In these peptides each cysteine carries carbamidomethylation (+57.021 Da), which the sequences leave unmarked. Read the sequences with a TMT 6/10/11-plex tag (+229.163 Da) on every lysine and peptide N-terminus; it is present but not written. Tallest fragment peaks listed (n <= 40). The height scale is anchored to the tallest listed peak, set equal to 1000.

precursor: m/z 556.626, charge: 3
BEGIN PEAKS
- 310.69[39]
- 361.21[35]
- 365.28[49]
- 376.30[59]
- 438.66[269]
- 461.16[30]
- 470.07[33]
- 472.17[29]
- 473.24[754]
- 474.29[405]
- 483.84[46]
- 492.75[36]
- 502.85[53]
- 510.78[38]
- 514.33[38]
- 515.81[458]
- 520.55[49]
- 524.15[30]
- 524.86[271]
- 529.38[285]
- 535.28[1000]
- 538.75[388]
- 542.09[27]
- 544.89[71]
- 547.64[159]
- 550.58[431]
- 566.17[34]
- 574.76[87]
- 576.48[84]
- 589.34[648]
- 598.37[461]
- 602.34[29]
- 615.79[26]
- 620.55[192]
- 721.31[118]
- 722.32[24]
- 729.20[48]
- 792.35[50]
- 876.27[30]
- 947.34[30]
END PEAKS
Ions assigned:
310.69,y(3)++
361.21,y(4)++
365.28,b(4)++
376.30,y(1)
438.66,b(5)++
470.07,y(6)++
473.24,y(2)
515.81,b(7)-H2O++
524.86,b(7)++
550.58,parent-H2O+++
589.34,b(8)-H2O++
598.37,b(8)++
602.34,y(3)-H2O
615.79,y(8)++
620.55,y(3)
721.31,y(4)
722.32,y(4) 13C
729.20,b(4)
792.35,y(5)
876.27,b(5)
947.34,b(6)
Candidate sequences:
- AHYQM[Oxidation]ATM[Oxidation]PK (confidence 0.99)
Chemical formula: C67[13C]8H120N16[15N]2O20S2
Monoisotopic mass: 1666.8577 Da
Matched intensity: 58%
Cleavages seen: 7 of 9
Taxon: Saccharomyces cerevisiae
Measured neutral mass: 1666.856 Da

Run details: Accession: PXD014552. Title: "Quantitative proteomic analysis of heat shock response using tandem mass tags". Sample species: Saccharomyces cerevisiae. Experimental condition: run type: fraction series; method: TMT 2-plex, multinotch SPS-MS3, Orbitrap Fusion; fraction: fraction 18. Fragment masses are of low resolution, good to about 0.5 m/z.